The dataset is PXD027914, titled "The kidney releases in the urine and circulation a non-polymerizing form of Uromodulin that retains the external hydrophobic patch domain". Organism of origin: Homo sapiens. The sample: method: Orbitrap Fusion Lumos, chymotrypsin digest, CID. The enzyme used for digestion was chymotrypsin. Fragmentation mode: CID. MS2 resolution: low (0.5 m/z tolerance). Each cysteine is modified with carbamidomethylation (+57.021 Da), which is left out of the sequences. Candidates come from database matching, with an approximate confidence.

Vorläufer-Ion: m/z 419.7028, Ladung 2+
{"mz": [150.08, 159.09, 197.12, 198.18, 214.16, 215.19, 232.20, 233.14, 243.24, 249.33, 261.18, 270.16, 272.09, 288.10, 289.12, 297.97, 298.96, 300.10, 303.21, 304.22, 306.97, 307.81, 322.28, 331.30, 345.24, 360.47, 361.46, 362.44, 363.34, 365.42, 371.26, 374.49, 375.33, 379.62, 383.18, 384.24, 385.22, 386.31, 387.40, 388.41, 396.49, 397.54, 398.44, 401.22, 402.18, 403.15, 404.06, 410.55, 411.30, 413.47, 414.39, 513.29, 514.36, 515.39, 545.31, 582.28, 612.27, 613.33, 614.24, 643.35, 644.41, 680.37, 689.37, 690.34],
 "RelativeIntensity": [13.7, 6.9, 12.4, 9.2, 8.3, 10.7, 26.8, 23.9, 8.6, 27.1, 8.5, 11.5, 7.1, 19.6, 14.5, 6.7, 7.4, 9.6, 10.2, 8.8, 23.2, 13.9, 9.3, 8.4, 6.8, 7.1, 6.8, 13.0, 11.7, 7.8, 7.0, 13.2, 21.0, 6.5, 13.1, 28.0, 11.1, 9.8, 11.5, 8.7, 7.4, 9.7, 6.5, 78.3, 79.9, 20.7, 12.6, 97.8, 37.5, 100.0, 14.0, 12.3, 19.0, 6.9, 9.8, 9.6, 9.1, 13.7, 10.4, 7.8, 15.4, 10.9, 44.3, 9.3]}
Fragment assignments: 410.55 = parent-H2O++, 689.37 = b7+, 249.33 = y2+, 288.10 = b3+, 150.08 = y1+, 270.16 = b3-H2O+, 680.37 = y6+, 690.34 = b7+ 13C, 159.09 = b2+
Suggested sequence: ASEKSSVM
How sure: probable
Alternative assignments: none
Modified residues: none
Chemical formula: C33H59N9O14S
Calculated monoisotopic mass: 837.3902 Da
Taxon: Homo sapiens
Observed mass: 837.391 Da
Peptide ends: one end was not made by the enzyme
Residues whose order the peaks leave open: A1-S2, K4-S6